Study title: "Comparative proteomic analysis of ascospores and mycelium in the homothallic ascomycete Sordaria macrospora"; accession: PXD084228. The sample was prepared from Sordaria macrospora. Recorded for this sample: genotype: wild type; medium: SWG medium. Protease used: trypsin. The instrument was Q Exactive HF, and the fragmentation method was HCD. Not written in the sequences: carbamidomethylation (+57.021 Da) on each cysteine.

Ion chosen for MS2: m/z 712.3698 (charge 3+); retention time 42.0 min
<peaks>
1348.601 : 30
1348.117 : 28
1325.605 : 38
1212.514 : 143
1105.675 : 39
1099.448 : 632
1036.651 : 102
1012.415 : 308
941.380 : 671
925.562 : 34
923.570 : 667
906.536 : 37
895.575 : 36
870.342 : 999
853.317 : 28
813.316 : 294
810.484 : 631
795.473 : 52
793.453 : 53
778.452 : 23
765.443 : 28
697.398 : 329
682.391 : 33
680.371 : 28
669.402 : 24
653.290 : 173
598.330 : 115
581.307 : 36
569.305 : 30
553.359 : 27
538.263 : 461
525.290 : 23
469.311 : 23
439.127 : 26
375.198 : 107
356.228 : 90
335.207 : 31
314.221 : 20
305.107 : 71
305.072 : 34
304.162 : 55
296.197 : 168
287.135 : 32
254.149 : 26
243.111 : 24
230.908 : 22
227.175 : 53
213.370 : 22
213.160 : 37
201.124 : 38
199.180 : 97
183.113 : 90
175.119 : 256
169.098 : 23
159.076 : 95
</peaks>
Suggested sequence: KAGVQNVLLISAAGCDYAER
Certainty: near certain
Modified residues: only the fixed ones
Mass error: +1.6 ppm
Intensity explained: 88%
Bond coverage: 15 of 19
Protein's organism: Sordaria macrospora
Neutral mass: 2134.088 Da
Residues the ladder does not order: K1-V4, Q5-N6
Peak assignments: 175.119 [y1]; 304.162 [y2]; 375.198 [y3]; 538.263 [y4]; 653.290 [y5]; 813.316 [y6]; 870.342 [y7]; 941.380 [y8]; 1012.415 [y9]; 1099.448 [y10]; 1325.605 [y12]; 356.228 [b4]; 598.330 [b6]; 697.398 [b7]; 810.484 [b8]; 923.570 [b9]; 1036.651 [b10]; 287.135 [y2-NH3]; 853.317 [y7-NH3]; 183.113 [b2-NH3]; 581.307 [b6-NH3]; 680.371 [b7-NH3]; 793.453 [b8-NH3]; 906.536 [b9-NH3]; 1105.675 [b11-H2O]; 669.402 [a7]; 895.575 [a9]; 159.076 [int. SA]; 199.180 [int. LL-CO]; 201.124 [int. IS]; 213.160 [int. VL]; 227.175 [int. LL]; 243.111 [int. QN]; 439.127 [int. CDY]